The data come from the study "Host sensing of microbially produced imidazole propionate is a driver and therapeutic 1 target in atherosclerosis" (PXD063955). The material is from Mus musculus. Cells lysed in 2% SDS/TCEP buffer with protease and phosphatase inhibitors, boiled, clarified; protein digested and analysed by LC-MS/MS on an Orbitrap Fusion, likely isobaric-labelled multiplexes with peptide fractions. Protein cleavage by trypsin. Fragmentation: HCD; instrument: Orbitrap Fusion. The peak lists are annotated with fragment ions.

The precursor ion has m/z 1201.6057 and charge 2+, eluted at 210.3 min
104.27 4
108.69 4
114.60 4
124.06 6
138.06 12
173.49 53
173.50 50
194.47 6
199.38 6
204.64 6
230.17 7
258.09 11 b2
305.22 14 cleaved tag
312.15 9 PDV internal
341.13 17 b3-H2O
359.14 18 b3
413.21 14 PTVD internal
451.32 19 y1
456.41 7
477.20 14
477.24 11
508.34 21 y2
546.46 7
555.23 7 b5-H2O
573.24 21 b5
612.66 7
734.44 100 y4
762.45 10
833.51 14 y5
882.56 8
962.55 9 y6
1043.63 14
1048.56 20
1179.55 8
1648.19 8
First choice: C(+57.02)PTVDIDTPDVNIEVPEGK(+304.21) - good, 90%
Monoisotopic mass: 2401.2007 Da | Intensity explained: 50% | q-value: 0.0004 | From protein: AHNAK nucleoprotein (Ahnak, E9Q616) | Protein's organism: Mus musculus | Neutral mass: 2401.197 Da | Stretches of unproven order: C1-P2, V4-D5, I6-I13, P16-E17